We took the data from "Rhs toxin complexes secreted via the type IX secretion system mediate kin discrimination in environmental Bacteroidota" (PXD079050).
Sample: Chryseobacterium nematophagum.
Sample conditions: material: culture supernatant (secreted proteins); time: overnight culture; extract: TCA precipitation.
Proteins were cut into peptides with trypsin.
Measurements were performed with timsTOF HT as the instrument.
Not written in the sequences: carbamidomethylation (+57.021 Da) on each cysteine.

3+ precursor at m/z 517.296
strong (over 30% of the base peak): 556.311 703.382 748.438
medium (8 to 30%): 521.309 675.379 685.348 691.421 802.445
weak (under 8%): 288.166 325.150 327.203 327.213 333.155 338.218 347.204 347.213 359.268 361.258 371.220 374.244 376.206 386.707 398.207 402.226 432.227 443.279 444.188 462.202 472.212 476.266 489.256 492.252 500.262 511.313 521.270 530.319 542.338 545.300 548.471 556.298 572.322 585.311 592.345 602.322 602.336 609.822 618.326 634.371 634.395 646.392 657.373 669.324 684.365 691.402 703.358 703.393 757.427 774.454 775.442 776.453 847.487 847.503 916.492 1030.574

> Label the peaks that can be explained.
y3 +NIK 374.244, y4 +F 521.309, y5 +L 634.395, y6 +G 691.421, y7 +G 748.438, y8 +V 847.503, b5 556.311, b6 +F 703.382, b7 +V 802.445, b9 +GG 916.492, a7 774.454, precursor^2 775.442, internal VGGL 327.203, internal QGF 333.155, internal QGFV 432.227, internal EQGF 462.202

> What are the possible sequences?
* KIEQGFVGGLFNIK: 99%